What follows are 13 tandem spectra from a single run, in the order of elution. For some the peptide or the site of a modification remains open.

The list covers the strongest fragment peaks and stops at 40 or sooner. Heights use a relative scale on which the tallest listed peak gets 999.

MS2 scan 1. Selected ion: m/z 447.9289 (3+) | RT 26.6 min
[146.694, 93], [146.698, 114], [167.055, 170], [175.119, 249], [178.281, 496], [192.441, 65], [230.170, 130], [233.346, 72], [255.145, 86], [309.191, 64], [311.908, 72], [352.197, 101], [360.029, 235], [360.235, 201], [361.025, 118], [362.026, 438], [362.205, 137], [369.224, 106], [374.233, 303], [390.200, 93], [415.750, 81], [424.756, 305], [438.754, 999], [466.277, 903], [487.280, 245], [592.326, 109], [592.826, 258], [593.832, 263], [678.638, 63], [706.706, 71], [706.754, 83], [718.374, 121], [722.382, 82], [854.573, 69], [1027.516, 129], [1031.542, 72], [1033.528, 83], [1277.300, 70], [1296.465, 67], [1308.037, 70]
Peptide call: (+229.16)-C(+57.02)K(+229.16)EPPPR
ID confidence: near certain, 98%
Modified residues: a TMT 6/10/11-plex tag on the N-terminus, carbamidomethylation on C1 and a TMT 6/10/11-plex tag on K2; Protein: Complement factor H (CFH, A0A8C0S2A6); Order not fixed by the main ion series: none
Ion assignments:
y1 175.119
intact tag 230.170
y2-NH3 255.145
y3-NH3 352.197
a1 362.205
y3 369.224
b2^2 374.233
b1 390.200
b3^2 438.754
y4 466.277
b4^2 487.280

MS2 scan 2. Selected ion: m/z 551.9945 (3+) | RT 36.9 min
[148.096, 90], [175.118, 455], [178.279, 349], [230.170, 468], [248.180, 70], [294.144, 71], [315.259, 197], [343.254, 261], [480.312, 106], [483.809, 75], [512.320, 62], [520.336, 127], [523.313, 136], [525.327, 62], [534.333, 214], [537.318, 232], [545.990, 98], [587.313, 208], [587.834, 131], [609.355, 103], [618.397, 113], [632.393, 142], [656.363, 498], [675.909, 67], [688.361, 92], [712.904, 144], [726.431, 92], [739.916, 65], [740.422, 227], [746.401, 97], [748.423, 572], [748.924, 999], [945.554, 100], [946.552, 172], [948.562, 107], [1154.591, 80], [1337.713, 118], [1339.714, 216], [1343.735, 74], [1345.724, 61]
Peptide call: (+229.16)-LHEK(+229.16)TPVSER
ID confidence: near certain, 99%
Modified residues: a TMT 6/10/11-plex tag on the N-terminus and a TMT 6/10/11-plex tag on K4; Protein: Albumin (ALB, P49822); Order not fixed by the main ion series: P6-V7
Ion assignments:
y1 175.118
intact tag 230.170
a1 315.259
b1 343.254
b2 480.312
b4^2 483.809
y7^2 523.313
b5-H2O^2 525.327
b5^2 534.333
p-H2O^3 545.990
y5 587.313
y8^2 587.834
b3 609.355
b7^2 632.393
y9^2 656.363
b8^2 675.909
y6 688.361

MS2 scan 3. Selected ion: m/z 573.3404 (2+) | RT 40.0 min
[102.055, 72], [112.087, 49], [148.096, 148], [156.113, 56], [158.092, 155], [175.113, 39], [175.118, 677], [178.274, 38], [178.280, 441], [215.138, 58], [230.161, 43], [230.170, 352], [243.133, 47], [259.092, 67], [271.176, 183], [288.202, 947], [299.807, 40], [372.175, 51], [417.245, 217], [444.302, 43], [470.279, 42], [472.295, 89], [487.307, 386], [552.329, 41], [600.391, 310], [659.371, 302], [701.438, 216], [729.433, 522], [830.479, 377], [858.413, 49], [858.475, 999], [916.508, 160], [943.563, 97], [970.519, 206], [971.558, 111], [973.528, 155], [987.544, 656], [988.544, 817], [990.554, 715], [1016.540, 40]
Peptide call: K(+229.16)ELEELR
ID confidence: toss-up, 50%
Other contenders: (+229.16)-KELEELR, long shot, 15%
The site of the modification is ambiguous.
Ion assignments for the first candidate:
imm(E) 102.055
imm(R-NH3) 112.087
y1-NH3 158.092
y1 175.118
internal-EL-CO 215.138
intact tag 230.170
internal-EL 243.133
internal-EE 259.092
y2-NH3 271.176
y2 288.202
internal-ELE 372.175
y3 417.245
b2-NH3 470.279
b2 487.307
b3 600.391
y5 659.371
a4 701.438
b4 729.433
a5 830.479
b5 858.475
a6 943.563
b6 971.558

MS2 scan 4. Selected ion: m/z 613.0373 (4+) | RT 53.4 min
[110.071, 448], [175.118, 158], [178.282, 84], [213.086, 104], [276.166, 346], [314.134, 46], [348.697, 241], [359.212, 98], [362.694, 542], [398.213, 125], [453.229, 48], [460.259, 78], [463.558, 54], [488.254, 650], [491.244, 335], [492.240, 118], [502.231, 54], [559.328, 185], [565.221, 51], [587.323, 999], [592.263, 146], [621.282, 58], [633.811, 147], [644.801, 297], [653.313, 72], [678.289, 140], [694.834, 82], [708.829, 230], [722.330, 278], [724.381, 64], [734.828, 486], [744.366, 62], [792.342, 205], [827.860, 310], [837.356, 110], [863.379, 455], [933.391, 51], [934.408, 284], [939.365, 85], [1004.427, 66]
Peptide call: (+229.16)-EEVHAADLGDQVPDTESETR and a sodium ion in place of a proton (+21.982 Da), position not fixed by the fragments
ID confidence: very likely, 90%
Protein: Complement C3 (C3, A0A8C0NYP3)
Ion assignments:
imm(H) 110.071
y1 175.118
internal-PD 213.086
y2 276.166
internal-PDT 314.134
b1 359.212
b4^2 362.694
b5^2 398.213
a2 460.259
b2 488.254
b7^2 491.244
y4 492.240
a3 559.328
b3 587.323
y5 621.282
b10^2 644.801
y12^2 678.289
b11^2 708.829
y6 722.330
b4 724.381
y13^2 734.828
y14^2 792.342
y15^2 827.860
y7 837.356
y16^2 863.379
y8 934.408

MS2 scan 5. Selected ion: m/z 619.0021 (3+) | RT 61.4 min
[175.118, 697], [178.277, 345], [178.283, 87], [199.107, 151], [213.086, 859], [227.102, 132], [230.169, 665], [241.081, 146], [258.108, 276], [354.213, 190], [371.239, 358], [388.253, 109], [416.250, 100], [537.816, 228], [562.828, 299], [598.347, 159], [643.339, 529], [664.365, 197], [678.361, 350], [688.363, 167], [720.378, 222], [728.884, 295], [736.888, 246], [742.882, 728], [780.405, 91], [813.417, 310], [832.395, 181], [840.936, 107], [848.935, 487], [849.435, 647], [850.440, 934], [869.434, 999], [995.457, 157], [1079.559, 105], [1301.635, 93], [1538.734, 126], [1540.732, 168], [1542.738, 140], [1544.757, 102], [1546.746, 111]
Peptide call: (+229.16)-WSK(+229.16)YTAC(+57.02)EPVR
ID confidence: near certain, 99%
Modified residues: a TMT 6/10/11-plex tag on the N-terminus, a TMT 6/10/11-plex tag on K3 and carbamidomethylation on C7; Protein: Prothrombin (F2, A0A8C0SEK6); Order not fixed by the main ion series: S2-K3, P9-V10
Ion assignments:
y1 175.118
intact tag 230.169
y3-NH3 354.213
y3 371.239
a1 388.253
b1 416.250
b5^2 562.828
b6^2 598.347
b7^2 678.361
y10^2 720.378
b8^2 742.882
y7 832.395
b10^2 840.936
y8 995.457

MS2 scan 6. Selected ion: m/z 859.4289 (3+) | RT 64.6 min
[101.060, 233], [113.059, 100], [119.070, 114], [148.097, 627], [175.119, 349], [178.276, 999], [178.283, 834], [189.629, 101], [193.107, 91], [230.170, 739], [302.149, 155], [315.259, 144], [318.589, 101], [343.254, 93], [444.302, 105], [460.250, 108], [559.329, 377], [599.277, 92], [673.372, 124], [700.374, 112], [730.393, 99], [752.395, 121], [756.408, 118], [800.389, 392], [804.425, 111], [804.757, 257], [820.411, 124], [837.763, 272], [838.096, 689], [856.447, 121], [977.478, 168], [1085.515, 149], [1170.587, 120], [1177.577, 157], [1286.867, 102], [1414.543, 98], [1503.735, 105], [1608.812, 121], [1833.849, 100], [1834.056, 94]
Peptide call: (+229.16)-ITDNM(+15.99)FC(+57.02)AGYK(+229.16)PNEGK(+100.02)R picked at isotope +1
ID confidence: very likely, 90%
Modified residues: a TMT 6/10/11-plex tag on the N-terminus, oxidation on M5, carbamidomethylation on C7, a TMT 6/10/11-plex tag on K11 and succinylation on K16; Protein: Prothrombin (F2, A0A8C0SEK6); Order not fixed by the main ion series: C7-K11, P12-E14, G15-K16
Ion assignments:
y1 175.119
intact tag 230.170
a1 315.259
b1 343.254
b2 444.302
y3 460.250
b3 559.329
b4 673.372
b5-CH4SO 756.408
y6 800.389
b5 820.411
p-CH4SO^3 837.763
p-CH4SO^3 isotope 838.096
y11 1608.812

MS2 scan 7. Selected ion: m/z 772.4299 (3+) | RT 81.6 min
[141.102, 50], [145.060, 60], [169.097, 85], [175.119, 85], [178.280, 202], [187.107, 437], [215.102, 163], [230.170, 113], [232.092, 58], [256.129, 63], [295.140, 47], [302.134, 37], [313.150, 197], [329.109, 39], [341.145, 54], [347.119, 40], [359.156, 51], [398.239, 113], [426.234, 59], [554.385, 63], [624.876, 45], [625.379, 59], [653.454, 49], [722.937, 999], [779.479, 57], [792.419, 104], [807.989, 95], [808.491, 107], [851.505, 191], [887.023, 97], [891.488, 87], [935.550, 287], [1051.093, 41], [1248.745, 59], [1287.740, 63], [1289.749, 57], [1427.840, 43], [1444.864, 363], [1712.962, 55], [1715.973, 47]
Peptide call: DVSGSPASGIPVK(+229.16)VSATLSSAR
ID confidence: near certain, 99%
Modified residues: a TMT 6/10/11-plex tag on K13; Order not fixed by the main ion series: D1-V2, P11-V12, S15-A21
Ion assignments:
internal-PA-CO 141.102
internal-SG 145.060
internal-PA 169.097
y1 175.119
a2 187.107
b2 215.102
intact tag 230.170
internal-SGS 232.092
internal-SPA 256.129
b3 302.134
internal-GSPA 313.150
b4-H2O 341.145
b4 359.156
internal-PASGI 426.234
internal-PVK(+229.16) 554.385
y10^2 624.876
y10^2 isotope 625.379
internal-PVK(+229.16)V 653.454
y12^2 722.937
y13^2 779.479
y8 792.419
y14^2 807.989
y14^2 isotope 808.491
y15^2 851.505
y16^2 887.023
y9 891.488
y17^2 935.550
y20^2 1051.093
y10 1248.745
y12-NH3 1427.840
y12 1444.864

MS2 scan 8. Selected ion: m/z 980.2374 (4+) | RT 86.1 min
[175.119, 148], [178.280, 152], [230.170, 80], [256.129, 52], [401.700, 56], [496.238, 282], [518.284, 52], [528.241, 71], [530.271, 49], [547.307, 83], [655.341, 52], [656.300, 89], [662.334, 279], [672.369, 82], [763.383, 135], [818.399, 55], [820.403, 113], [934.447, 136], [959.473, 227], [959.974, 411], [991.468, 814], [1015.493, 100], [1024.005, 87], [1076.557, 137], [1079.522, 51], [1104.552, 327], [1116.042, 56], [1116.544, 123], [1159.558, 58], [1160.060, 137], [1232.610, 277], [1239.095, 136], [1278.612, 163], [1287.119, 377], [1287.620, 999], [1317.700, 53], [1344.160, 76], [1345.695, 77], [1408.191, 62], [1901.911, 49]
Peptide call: (+229.16)-PGYDTGNGIQLPGTSGQQPSVGQQMIFEEHGFRR
ID confidence: very likely, 90%
Modified residues: a TMT 6/10/11-plex tag on the N-terminus; Order not fixed by the main ion series: P1-Y3, P12-T14, G16-Q18, P19-E29, H30-R33
Ion assignments:
y1 175.119
intact tag 230.170
internal-PGT 256.129
y4-NH3 518.284
internal-PGTSGQ 528.241
b3 547.307
y5-NH3 655.341
b4 662.334
y5 672.369
b5 763.383
b6 820.403
b7 934.447
y16^2 959.473
y16^2 isotope 959.974
b8 991.468
a9 1076.557
b9 1104.552
y19^2 1116.042
y19^2 isotope 1116.544
y20^2 1159.558
y20^2 isotope 1160.060
b10 1232.610
y23-NH3^2 1278.612
y23^2 1287.119
y23^2 isotope 1287.620
a11 1317.700
b11 1345.695

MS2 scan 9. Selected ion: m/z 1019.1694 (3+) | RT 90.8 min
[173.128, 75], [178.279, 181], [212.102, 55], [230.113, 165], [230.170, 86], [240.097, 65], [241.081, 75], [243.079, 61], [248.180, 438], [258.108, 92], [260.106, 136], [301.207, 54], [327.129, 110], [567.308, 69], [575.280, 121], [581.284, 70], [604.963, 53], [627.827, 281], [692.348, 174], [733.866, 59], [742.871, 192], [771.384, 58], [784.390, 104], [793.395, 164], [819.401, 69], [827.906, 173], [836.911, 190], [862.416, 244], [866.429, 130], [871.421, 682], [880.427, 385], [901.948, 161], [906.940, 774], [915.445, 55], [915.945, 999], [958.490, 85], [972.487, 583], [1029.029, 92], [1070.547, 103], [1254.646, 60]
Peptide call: (+229.16)-ASLVPM(+15.99)EHC(+57.02)ITRFFEEC(+57.02)DPNK(+229.16) picked at isotope +1
ID confidence: long shot, 30%
Ion assignments:
intact tag 230.170
b1 301.207
b10^2 692.348
b11-H2O^2 733.866
b11^2 742.871
y11-NH3^2 827.906
y5 862.416

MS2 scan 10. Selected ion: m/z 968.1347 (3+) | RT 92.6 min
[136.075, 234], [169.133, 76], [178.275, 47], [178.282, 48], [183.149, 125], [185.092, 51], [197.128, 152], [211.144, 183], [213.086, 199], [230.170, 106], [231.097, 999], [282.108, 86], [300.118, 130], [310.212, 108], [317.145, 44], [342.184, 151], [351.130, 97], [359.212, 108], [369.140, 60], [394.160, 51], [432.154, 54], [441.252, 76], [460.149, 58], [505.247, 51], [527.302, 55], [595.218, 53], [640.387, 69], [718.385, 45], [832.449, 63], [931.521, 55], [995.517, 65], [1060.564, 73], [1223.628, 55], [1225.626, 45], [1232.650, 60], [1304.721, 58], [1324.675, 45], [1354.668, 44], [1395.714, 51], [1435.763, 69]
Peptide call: VPIMYGGQTK(+229.16)MVETALTPDSC(+57.02)YPD
ID confidence: very likely, 90%
Modified residues: a TMT 6/10/11-plex tag on K10 and carbamidomethylation on C21; Protein: Joining chain of multimeric IgA and IgM (JCHAIN, A0A8C0Q3V1); Order not fixed by the main ion series: V1-P2, Y5-K10, V12-C21, P23-D24
Ion assignments:
imm(Y) 136.075
a2 169.133
internal-PI-CO 183.149
b2 197.128
internal-PI 211.144
y2-H2O 213.086
intact tag 230.170
y2 231.097
internal-PDS-H2O 282.108
internal-PDS 300.118
b3 310.212
internal-PIM 342.184
y3 394.160
b4 441.252
internal-PDSC(+57.02) 460.149
internal-PIMY 505.247
b11^2 718.385
b10 1304.721
b11 1435.763

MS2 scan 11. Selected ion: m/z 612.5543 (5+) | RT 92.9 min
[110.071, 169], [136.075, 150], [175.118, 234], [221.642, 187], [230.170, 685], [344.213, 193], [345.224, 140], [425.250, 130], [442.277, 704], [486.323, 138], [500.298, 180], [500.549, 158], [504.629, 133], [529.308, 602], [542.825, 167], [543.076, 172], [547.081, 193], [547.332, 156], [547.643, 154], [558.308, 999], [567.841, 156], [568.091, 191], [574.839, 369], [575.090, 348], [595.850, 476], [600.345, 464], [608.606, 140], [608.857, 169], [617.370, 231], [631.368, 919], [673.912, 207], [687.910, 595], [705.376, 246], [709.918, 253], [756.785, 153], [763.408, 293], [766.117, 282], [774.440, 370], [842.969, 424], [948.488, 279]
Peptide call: (+229.16)-NVN(+0.98)FQK(+229.16)AIHEK(+229.16)LGQYASPVAR
ID confidence: very likely, 95%
Modified residues: a TMT 6/10/11-plex tag on the N-terminus, deamidation on N3, a TMT 6/10/11-plex tag on K6 and a TMT 6/10/11-plex tag on K11; Order not fixed by the main ion series: V2-N3, Q5-K6, K11-L12, G13-Q14, V19-A20
Ion assignments:
imm(H) 110.071
imm(Y) 136.075
y1 175.118
y4^2 221.642
intact tag 230.170
b1 344.213
y3 345.224
y4-NH3 425.250
y4 442.277
internal-QK(+229.16) 486.323
b9^3 504.629
y5 529.308
b10^3 547.643
b3 558.308
b6^2 595.850
y6 600.345
b7^2 631.368
b8^2 687.910
b4 705.376
y11^2 709.918
y7 763.408
b14^3 766.117
y12^2 774.440
y13^2 842.969
y9 948.488

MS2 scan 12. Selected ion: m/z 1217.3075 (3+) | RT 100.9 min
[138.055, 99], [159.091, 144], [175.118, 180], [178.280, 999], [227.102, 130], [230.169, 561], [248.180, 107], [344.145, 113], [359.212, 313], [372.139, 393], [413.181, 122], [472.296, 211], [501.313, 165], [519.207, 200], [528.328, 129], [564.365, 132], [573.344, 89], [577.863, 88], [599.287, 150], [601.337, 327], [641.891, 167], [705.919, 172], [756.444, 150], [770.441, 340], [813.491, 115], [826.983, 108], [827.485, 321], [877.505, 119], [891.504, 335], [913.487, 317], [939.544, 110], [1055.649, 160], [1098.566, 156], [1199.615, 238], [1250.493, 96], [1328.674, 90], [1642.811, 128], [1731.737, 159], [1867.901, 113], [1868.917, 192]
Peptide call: (+229.16)-ELEPK(+229.16)VQQELEPEAGWQTGQPWEAALAR picked at isotope +1
ID confidence: very likely, 95%
Modified residues: a TMT 6/10/11-plex tag on the N-terminus and a TMT 6/10/11-plex tag on K5; Order not fixed by the main ion series: P4-K5, P12-Q17, G19-Q20, P21-E23, A24-A27
Ion assignments:
imm(W) 159.091
y1 175.118
internal-EP 227.102
intact tag 230.169
b1 359.212
internal-PWE 413.181
b2 472.296
y5 501.313
b5^2 528.328
a3 573.344
b6^2 577.863
b3 601.337
b7^2 641.891
b8^2 705.919
b9^2 770.441
b10^2 826.983
b10^2 isotope 827.485
b11^2 891.504
y8 913.487
internal-PK(+229.16)VQQE 939.544
b5 1055.649
y10 1098.566
y11 1199.615
y17 1867.901
y17 isotope 1868.917

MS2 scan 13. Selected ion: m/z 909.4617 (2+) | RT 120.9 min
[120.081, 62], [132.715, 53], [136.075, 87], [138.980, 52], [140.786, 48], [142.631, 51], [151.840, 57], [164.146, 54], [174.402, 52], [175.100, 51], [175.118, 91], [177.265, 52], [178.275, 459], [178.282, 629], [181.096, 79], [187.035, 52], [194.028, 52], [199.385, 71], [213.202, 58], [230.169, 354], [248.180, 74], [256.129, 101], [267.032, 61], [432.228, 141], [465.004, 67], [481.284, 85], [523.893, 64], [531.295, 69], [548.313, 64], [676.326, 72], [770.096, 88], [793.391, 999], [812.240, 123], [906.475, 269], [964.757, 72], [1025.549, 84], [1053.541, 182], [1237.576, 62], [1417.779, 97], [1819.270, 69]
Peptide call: (+229.16)-SDVFDIFPGTYQTV
ID confidence: likely, 70%
Ion assignments:
imm(F) 120.081
imm(Y) 136.075
intact tag 230.169
internal-PGT 256.129
b2 432.228
b3 531.295
b5 793.391
b6 906.475
a7 1025.549
b7 1053.541

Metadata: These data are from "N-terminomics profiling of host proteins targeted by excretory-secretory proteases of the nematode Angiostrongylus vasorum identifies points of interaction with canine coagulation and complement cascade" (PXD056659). Species listed for the study: Canis lupus familiaris and Angiostrongylus vasorum. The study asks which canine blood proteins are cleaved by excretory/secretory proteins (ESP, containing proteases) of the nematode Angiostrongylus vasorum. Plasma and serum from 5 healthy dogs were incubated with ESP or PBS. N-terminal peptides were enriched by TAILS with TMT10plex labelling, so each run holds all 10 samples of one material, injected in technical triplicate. Sample conditions: material: serum; health: healthy; tmt channels: Angiostrongylus vasorum ESP-treated and PBS control, 5 dogs each; extract: post-polymer N-terminal peptides (TAILS). Digestion protease: trypsin. Recorded with HCD fragmentation (instrument: Orbitrap Fusion Lumos).